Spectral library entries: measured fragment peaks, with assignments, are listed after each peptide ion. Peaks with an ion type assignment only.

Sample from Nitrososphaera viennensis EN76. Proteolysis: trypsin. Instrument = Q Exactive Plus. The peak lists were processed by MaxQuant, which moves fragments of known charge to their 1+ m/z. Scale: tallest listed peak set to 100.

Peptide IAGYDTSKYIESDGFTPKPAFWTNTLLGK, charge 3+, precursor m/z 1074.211
226.155: 40 "int. PK"
242.150: 11 "b3"
317.218: 21 "y3"
327.204: 5 "int. TPK"
336.119: 1 "int. GYD"
407.156: 4 "int. AGYD"
430.302: 5 "y4"
520.241: 7 "b5"
531.349: 3 "y5"
603.281: 2 "b6-H2O"
645.395: 5 "y6"
688.389: 2 "y12++"
690.314: 2 "b7-H2O"
727.391: 3 "int. PKPAFW"
746.437: 4 "y7"
836.412: 6 "b8"
932.519: 5 "y8"
981.478: 3 "b9-H2O"
999.478: 14 "b9"
1055.038: 2 "y19++"
1112.561: 13 "b10"
1150.636: 2 "y10"
1241.610: 9 "b11"
1247.679: 66 "y11"
1443.672: 16 "b13"
1472.824: 50 "y13"
1510.241: 3 "y27-NH3++"
1573.874: 3 "y14"
1647.748: 9 "b15"
1730.805: 5 "b16-H2O"
1777.968: 15 "y16"
2385.213: 14 "y21"
2513.305: 7 "y22"
2600.335: 7 "y23"
2816.412: 14 "y25"
3107.548: 6 "y28"
3220.625: 100 "precursor"
Confidence: 0.99

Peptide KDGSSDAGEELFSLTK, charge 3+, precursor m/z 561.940
120.081: 51 "immonium F"
129.065: 4 "int. AG"
129.102: 29 "y1-H2O"
130.086: 5 "y1-NH3"
147.113: 22 "y1"
159.077: 7 "int. DA-CO"
187.072: 34 "int. DA"
197.128: 5 "int. LT-H2O"
201.124: 3 "int. SL"
215.140: 5 "int. LT"
226.119: 3 "b2-H2O"
230.150: 7 "y2-H2O"
248.161: 43 "y2"
298.101: 3 "int. GEE-H2O"
301.150: 3 "b3"
316.113: 6 "int. GEE"
361.243: 14 "y3"
430.269: 3 "y4-H2O"
448.275: 49 "y4"
572.225: 5 "b6-H2O"
590.240: 60 "b6"
595.344: 100 "y5"
643.272: 3 "b7-H2O"
661.282: 27 "b7"
708.430: 57 "y6"
718.304: 29 "b8"
819.457: 5 "y7-H2O"
837.476: 44 "y7"
847.343: 33 "b9"
976.373: 24 "b10"
1023.549: 5 "y9"
Confidence: 0.99